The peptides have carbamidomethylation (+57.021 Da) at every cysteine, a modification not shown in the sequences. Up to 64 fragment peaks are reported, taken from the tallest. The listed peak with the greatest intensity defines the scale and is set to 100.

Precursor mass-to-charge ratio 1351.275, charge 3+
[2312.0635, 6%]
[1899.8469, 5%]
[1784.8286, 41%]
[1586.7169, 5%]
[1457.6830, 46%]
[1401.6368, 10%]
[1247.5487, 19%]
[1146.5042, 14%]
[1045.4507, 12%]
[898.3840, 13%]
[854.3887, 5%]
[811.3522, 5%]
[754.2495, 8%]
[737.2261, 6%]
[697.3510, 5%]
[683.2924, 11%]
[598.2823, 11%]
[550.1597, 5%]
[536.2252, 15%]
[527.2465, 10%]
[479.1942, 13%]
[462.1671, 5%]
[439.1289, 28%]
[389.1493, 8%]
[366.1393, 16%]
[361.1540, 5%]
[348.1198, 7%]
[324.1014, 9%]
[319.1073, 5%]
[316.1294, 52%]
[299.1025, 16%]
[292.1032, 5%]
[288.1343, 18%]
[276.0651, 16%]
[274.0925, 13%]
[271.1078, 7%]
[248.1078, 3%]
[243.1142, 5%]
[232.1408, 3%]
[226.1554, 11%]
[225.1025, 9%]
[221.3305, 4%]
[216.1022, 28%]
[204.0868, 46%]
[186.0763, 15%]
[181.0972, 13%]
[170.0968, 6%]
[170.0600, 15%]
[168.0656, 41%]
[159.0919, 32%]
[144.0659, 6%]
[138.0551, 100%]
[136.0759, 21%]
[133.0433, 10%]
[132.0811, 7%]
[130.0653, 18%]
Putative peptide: WEYCDISACSALDVAGPKEDPTEPLTTFSQFGSCGR
Match confidence: 90%
Alternative assignments: none
Molecular formula: C174H259N45O61S3
Intensity explained: 44%
Backbone bonds with an ion: 15 of 35
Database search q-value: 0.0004
Protein match: Factor VII-activating protease (HABP2, A0A5F5PJC3)
Stretches of unproven order: W1-E2, C4-D5, I6-E19, P21-T22, P24-L25, G32-C34, G35-R36
Annotation:
mz,ion
316.1294,b2
1457.6830,y13
1784.8286,y16
159.0919,immonium W
439.1289,int. YCD
136.0759,immonium Y
1247.5487,y11
288.1343,a2
536.2252,y5
1146.5042,y10
898.3840,y8
479.1942,b3
1045.4507,y9
683.2924,y6
133.0433,immonium C(cam)
389.1493,int. CDI
754.2495,b5
319.1073,int. SAC
1899.8469,y17
1586.7169,y14
811.3522,y7
232.1408,y2

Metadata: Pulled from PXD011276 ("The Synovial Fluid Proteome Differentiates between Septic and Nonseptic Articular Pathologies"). The sample material stems from Equus caballus. Sample conditions: material: synovial fluid; health: osteochondrosis; extract: ProteoMiner low-abundance protein enrichment, on-bead tryptic digest. For digestion, trypsin was used. The data come from Q Exactive.